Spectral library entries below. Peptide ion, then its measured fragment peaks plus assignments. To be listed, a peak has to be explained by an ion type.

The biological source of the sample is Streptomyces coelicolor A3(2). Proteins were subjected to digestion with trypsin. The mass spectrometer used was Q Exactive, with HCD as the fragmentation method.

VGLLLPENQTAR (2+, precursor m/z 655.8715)
(129.101,17) a2
(175.118,15) y1
(199.179,6) internal-LL-CO
(227.101,3) internal-PE
(227.174,10) internal-LL
(270.179,33) b3
(284.194,16) internal-GLL
(341.142,3) internal-PEN
(355.268,17) a4
(383.261,4) b4
(397.278,3) internal-GLLL
(589.300,10) y5
(718.345,9) y6
(815.394,100) y7
(928.473,20) y8
(1041.556,5) y9
Match probability: 99%

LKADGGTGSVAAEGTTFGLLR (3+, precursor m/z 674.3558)
(102.055,15) E immonium
(120.080,100) F immonium
(158.092,14) y1-NH3
(175.118,54) y1
(458.305,53) y4
(605.372,54) y5
(706.419,23) y6
(807.471,15) y7
(864.480,68) y8
(886.456,13) b10
(975.512,16) y9-H2O
(993.522,52) y9
(1064.565,16) y10
Match probability: 98%

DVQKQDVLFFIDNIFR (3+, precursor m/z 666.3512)
(101.071,4) Q immonium
(112.086,1) R-NH3 immonium
(120.080,100) F immonium
(158.091,4) y1-NH3
(175.118,15) y1
(187.106,22) a2
(200.138,4) internal-VQ-CO
(201.122,2) internal-ID-CO
(215.101,7) b2
(228.132,1) internal-VQ
(229.117,3) internal-ID
(230.076,7) internal-DN
(233.163,12) internal-LF-CO
(244.091,2) internal-QD
(257.158,3) internal-QK
(261.157,5) internal-LF
(267.147,8) internal-FF-CO
(295.141,4) internal-FF
(305.158,7) y2-NH3
(322.185,7) y2
(325.148,2) b3-H2O
(328.183,1) internal-DVL
(343.158,15) b3
(357.670,1) b6++
(372.185,2) internal-KQD
(376.184,2) internal-FID
(408.227,1) internal-LFF
(435.267,3) y3
(454.226,2) b4-NH3
(456.240,2) internal-QDVL
(471.252,7) b4
(490.224,2) internal-FIDN
(500.244,3) internal-QKQD
(532.284,4) y4-NH3
(549.310,27) y4
(581.297,3) b5-H2O
(582.285,3) b5-NH3
(599.311,4) b5
(647.308,2) y5-NH3
(664.336,31) y5
(697.314,2) b6-NH3
(714.335,14) b6
(777.419,27) y6
(796.377,2) b7-NH3
(813.403,11) b7
(908.468,2) b8-H2O
(924.486,23) y7
(1071.554,11) y8
Match probability: 99%

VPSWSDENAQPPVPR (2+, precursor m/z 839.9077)
(101.071,3) Q immonium
(157.095,7) internal-PS-CO
(159.090,39) W immonium
(167.079,3) internal-PS-H2O
(169.132,16) a2
(175.117,15) y1
(185.090,15) internal-PS
(195.111,2) internal-PP
(197.127,14) b2
(246.121,9) internal-SW-CO
(255.144,8) y2-NH3
(266.150,4) b3-H2O
(272.170,25) y2
(274.116,9) internal-SW
(284.157,13) b3
(294.178,8) internal-PPV
(353.159,8) internal-PSW-H2O
(371.169,5) internal-PSW
(468.288,11) y4
(548.315,9) y5-NH3
(565.341,100) y5
(676.372,2) y6-NH3
(693.398,12) y6
(764.433,15) y7
(790.367,3) y14++
(790.870,3) y14++ iso1
(878.476,13) y8
(1007.514,19) y9
(1122.546,19) y10
(1209.576,42) y11
(1395.640,4) y12
Match probability: 99%